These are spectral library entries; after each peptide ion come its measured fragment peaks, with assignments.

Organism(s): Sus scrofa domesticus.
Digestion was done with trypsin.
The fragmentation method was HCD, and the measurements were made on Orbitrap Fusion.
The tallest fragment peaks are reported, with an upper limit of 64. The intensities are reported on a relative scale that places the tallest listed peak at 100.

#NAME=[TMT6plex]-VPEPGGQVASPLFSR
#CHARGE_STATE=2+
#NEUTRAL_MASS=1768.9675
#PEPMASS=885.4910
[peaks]
* 110.071 -> 11
* 120.081 -> 3 "imm. F"
* 138.055 -> 5
* 159.092 -> 10
* 173.149 -> 6
* 173.495 -> 13
* 175.119 -> 11 "y1"
* 175.156 -> 3
* 176.160 -> 4
* 184.097 -> 5
* 186.152 -> 3
* 188.159 -> 4
* 199.107 -> 5
* 212.103 -> 3 "internal-PGG"
* 227.102 -> 3
* 229.118 -> 4
* 230.170 -> 100 "whole tag"
* 240.098 -> 3
* 247.129 -> 7
* 248.180 -> 11
* 294.145 -> 5
* 301.243 -> 52 "a1"
* 317.202 -> 4
* 329.238 -> 53 "b1"
* 340.150 -> 5
* 340.161 -> 5 "internal-PGGQ"
* 345.196 -> 4
* 358.161 -> 4
* 376.275 -> 10
* 464.815 -> 3
* 508.292 -> 8
* 508.625 -> 7
* 527.339 -> 5 "a3"
* 528.844 -> 8
* 555.332 -> 12 "b3"
* 583.375 -> 6
* 597.372 -> 16
* 601.339 -> 3 "y5-18"
* 608.329 -> 6 "y12^2"
* 619.355 -> 7 "y5"
* 644.307 -> 14
* 646.907 -> 6
* 693.840 -> 3
* 704.420 -> 7
* 704.920 -> 7
* 706.387 -> 5 "y6"
* 761.932 -> 25
* 777.423 -> 7 "y7"
* 810.383 -> 5
* 818.476 -> 5
* 828.390 -> 5
* 842.435 -> 3
* 876.489 -> 5 "y8"
* 882.996 -> 5
* 912.006 -> 3
* 928.620 -> 4
* 946.013 -> 5
* 993.538 -> 3 "b8"
* 1054.512 -> 6
* 1056.678 -> 4
* 1118.586 -> 3 "y11"
* 1215.641 -> 16 "y12"
* 1270.440 -> 3
* 1441.733 -> 21 "y14"
//
Confidence in the match: very high